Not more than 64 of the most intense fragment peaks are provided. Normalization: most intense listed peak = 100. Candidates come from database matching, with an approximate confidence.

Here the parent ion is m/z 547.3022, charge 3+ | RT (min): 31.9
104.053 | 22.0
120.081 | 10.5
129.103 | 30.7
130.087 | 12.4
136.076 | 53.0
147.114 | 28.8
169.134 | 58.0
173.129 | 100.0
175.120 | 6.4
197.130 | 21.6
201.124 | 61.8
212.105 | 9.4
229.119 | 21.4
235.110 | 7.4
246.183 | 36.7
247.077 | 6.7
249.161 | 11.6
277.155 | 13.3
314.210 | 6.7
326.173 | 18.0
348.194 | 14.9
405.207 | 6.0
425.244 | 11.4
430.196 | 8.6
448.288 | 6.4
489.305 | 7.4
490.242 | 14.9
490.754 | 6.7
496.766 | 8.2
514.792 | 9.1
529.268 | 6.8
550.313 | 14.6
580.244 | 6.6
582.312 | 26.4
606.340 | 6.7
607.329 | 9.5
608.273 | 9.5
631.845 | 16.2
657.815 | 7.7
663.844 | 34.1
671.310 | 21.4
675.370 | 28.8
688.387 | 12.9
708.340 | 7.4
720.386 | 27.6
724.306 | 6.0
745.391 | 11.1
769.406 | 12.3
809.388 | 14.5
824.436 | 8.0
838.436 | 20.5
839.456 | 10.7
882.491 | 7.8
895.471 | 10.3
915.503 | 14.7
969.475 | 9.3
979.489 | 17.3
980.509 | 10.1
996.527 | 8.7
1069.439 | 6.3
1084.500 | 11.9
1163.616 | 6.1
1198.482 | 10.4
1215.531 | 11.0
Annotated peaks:
ion	m/z
y1 +R	175.120
y4 +EEM[Oxidation]	580.244
y5 +K	708.340
y6 +T	809.388
y8 +GL	979.489
y10 +AL	1163.616
y10 2+	582.312
y11 2+ +Y	663.844
y12 2+ +L	720.386
b2 +SL	201.124
b3 +L	314.210
y6-CH4SO	745.391
y10-CH4SO 2+	550.313
y11-CH4SO 2+	631.845
y12-CH4SO 2+	688.387
a2	173.129
LYA internal	348.194
immonium M	104.053
immonium Y	136.076
Peptide candidates:
1. SLLYALGLTKEEM[Oxidation]R (confidence 99%)
Mass error: +12.0 ppm | Explained intensity: 43% | Backbone bonds with an ion: 8 of 13 | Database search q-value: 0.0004 | Source protein: Dihydroxy-acid dehydratase (ilvD, A0A4P6HF65) | Position in protein: 17-30 | Observed mass: 1638.885 Da | Residues the ladder does not order: S1-L2, A5-L6, G7-L8, E11-M13

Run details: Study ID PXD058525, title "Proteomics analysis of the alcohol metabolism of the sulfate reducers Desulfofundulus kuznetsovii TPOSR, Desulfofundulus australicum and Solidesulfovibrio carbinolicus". Experimental condition: material: cells; genotype: wild type; treatment: electron donor: methanol; dose: 20 mM; medium: sulfate basal medium with cobalt and vitamin B12; time: mid-exponential phase. Digestion was done with trypsin. Fragmentation was carried out by HCD, with Orbitrap Exploris 480 as the instrument.